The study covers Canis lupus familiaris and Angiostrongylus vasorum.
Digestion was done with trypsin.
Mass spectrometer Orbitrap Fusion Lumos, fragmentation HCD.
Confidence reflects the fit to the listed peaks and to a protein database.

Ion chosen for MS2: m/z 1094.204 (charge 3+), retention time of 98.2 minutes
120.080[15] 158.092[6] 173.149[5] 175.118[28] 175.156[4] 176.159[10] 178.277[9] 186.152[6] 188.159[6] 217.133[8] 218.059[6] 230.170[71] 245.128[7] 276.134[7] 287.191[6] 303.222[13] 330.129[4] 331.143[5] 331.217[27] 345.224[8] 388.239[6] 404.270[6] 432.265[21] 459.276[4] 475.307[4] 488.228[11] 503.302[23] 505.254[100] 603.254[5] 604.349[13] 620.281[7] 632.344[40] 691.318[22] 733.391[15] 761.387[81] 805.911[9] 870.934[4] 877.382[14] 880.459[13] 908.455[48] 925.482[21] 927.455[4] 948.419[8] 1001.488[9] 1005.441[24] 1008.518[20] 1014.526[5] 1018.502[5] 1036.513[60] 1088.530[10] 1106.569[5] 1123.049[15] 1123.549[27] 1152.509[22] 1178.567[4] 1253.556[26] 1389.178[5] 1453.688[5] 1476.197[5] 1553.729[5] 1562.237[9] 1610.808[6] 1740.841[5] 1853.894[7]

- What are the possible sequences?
  [TMT6plex]-TTAEEFQPFFNEK[TMT6plex]TFGAGEADC[Carbamidomethyl]GLR
Match probability: 99%

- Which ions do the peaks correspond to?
  120.080 [imm(F)], 158.092 [y1-17], 175.118 [y1], 217.133 [int PF-28], 218.059 [int C[Carbamidomethyl]G], 230.170 [whole tag], 245.128 [int PF], 276.134 [int FQ], 303.222 [a1], 330.129 [int AEE], 331.143 [int C[Carbamidomethyl]GL], 331.217 [b1], 345.224 [y3], 404.270 [a2], 432.265 [b2], 475.307 [a3], 488.228 [y4-17], 503.302 [b3], 505.254 [y4], 603.254 [y5-17], 604.349 [a4], 620.281 [y5], 632.344 [b4], 691.318 [y6], 733.391 [a5], 761.387 [b5], 805.911 [y13^2], 877.382 [y8], 880.459 [a6], 908.455 [b6], 927.455 [y15^2], 948.419 [y9], 1005.441 [y10], 1008.518 [a7], 1014.526 [b13^2], 1018.502 [b7-18], 1036.513 [b7], 1088.530 [precursor-17^3], 1123.049 [y18^2], 1123.549 [y18^2 13C], 1152.509 [y11], 1178.567 [y19-17^2], 1253.556 [y12], 1610.808 [y13], 1853.894 [y15]

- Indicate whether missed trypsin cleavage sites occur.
  Missed cleavage count: 1; located after K13.